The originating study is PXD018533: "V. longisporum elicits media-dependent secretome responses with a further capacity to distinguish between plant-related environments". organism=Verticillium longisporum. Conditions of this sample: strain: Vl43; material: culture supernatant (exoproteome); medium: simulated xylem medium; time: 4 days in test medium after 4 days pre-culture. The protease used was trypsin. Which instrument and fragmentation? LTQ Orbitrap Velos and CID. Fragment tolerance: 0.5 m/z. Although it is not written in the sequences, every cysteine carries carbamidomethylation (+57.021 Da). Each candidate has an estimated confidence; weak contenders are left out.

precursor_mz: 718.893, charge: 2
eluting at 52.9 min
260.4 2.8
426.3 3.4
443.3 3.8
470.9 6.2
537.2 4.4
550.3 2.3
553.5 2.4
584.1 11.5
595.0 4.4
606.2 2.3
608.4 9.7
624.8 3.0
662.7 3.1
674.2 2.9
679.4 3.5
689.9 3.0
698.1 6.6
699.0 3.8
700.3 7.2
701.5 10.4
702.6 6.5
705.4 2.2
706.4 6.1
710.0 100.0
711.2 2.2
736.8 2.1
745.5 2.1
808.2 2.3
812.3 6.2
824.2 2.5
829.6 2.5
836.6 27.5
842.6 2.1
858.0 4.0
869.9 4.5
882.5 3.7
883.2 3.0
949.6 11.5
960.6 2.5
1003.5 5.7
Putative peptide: QPVYIDLANYIK (confidence 99%)
Mods: none; Formula: C68H105N15O19; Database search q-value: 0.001; Stretches of unproven order: Q1-Y4, D6-L7, N9-Y10, I11-K12
What each peak is:
ion	m/z
y2	260.4
y4	537.2
b5-NH3	584.1
y5	608.4
precursor-H2O^2+	710.0
b7	829.6
y7	836.6
b8-H2O	882.5
y8	949.6